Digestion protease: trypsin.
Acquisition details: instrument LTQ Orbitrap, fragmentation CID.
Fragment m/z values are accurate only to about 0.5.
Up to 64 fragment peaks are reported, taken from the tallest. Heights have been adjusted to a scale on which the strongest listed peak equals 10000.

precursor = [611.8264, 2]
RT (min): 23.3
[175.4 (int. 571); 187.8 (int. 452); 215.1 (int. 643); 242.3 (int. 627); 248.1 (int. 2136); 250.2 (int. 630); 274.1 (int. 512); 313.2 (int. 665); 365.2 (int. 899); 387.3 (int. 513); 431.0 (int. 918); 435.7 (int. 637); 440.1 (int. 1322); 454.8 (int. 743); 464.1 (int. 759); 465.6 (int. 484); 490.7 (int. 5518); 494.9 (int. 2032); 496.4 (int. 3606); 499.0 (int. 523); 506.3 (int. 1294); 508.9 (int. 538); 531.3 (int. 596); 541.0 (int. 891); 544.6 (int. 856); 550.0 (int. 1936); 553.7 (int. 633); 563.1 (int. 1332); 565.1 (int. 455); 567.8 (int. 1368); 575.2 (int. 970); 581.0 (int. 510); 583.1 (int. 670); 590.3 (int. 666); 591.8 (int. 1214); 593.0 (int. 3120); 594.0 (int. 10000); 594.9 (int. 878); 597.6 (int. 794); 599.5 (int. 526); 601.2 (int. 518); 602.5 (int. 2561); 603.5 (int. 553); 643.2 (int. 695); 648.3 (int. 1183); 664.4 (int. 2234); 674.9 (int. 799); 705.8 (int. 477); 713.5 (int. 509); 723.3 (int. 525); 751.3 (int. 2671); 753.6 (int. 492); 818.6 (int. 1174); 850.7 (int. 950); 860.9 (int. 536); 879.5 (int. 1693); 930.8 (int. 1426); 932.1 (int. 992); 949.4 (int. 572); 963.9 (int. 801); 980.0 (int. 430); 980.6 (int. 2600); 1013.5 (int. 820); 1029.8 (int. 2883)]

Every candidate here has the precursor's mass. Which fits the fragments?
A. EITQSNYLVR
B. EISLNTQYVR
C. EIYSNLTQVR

Option A: EITQSNYLVR. Count the b and y ions that match: 11 for A, 6 for B and 5 for C.

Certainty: confident
Assigned peaks: [(215.1, "a2"), (274.1, "y2"), (387.3, "y3"), (490.7, "y8^2"), (531.3, "a5"), (664.4, "y5"), (751.3, "y6"), (879.5, "y7"), (949.4, "b8"), (980.6, "y8")]